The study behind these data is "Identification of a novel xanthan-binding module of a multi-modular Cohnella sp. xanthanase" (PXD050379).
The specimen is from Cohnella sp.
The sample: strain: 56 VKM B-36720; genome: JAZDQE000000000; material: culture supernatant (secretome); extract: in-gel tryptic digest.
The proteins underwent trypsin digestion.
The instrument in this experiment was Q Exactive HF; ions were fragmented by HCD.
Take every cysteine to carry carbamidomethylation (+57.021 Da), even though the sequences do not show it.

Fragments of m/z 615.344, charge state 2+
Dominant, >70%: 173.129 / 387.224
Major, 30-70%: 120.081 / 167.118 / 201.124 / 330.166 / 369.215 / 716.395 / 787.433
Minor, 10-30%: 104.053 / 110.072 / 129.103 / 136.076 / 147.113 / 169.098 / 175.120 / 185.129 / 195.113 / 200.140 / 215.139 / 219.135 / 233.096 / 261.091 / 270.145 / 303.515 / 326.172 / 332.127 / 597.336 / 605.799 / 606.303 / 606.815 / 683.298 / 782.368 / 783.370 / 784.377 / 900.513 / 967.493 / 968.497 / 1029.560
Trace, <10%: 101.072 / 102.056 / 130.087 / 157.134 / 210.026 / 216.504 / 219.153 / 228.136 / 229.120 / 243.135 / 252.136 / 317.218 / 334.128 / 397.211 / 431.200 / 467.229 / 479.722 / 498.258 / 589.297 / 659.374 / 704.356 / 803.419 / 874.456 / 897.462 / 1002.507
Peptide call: SIELAGGEGVAVK
Confidence in the match: very high
Mods: none | Molecular formula: C53H92N14O19 | Explained intensity: 33% | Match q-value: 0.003 | Measured neutral mass: 1228.673 Da | Order not shown by the fragments: S1-I2, G7-V10, A11-V12
Peak annotations:
immonium E	102.056
y1-18	129.103
y1-17	130.087
y1	147.113
a2	173.129
b2	201.124
int. GVA	228.136
y3	317.218
b3	330.166
y7	659.374
y8	716.395
y9	787.433
y10	900.513
y11	1029.560